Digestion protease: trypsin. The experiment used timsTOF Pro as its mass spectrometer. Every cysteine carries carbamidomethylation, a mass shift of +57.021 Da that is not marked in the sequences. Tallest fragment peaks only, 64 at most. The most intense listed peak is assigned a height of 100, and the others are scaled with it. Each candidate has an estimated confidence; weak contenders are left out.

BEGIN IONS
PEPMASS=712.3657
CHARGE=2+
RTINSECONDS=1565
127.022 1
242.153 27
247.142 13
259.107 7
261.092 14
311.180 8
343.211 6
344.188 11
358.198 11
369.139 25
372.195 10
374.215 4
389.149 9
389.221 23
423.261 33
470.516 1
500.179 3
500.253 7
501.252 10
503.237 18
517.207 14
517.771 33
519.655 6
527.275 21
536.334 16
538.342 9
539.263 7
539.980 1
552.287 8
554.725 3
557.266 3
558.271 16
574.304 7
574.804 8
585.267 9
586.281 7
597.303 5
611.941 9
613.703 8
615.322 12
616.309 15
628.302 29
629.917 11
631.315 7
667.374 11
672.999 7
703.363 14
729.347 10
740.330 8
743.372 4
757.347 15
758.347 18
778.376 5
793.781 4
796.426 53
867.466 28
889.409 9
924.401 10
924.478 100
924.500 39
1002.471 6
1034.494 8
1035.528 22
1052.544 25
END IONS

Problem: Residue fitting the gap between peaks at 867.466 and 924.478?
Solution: The spacing of 57.012 matches glycine (G), whose residue mass is 57.021.

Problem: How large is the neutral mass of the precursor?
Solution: That works out to 1422.717 Da: (m/z − 1.00728) × 2.

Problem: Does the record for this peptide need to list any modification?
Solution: Yep: cyclisation to pyroglutamate on the N-terminus.

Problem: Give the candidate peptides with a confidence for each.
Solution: (pyro)-QFIQGAEMILYK
Confidence in the match: 99%
Other possibilities: n/a

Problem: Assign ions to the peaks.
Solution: 259.11 -> b2, 261.09 -> internal-EM, 372.20 -> b3, 389.15 -> internal-GAEM, 389.22 -> internal-FIQ, 423.26 -> y3, 500.25 -> b4, 517.77 -> y9-H2O²⁺, 536.33 -> y4, 539.26 -> b5-H2O, 557.27 -> b5, 574.30 -> y10-H2O²⁺, 574.80 -> y10-NH3²⁺, 628.30 -> b6, 667.37 -> y5, 703.36 -> precursor-H2O²⁺, 740.33 -> b7-NH3, 757.35 -> b7, 796.43 -> y6, 867.47 -> y7, 924.48 -> y8, 1035.53 -> y9-NH3, 1052.54 -> y9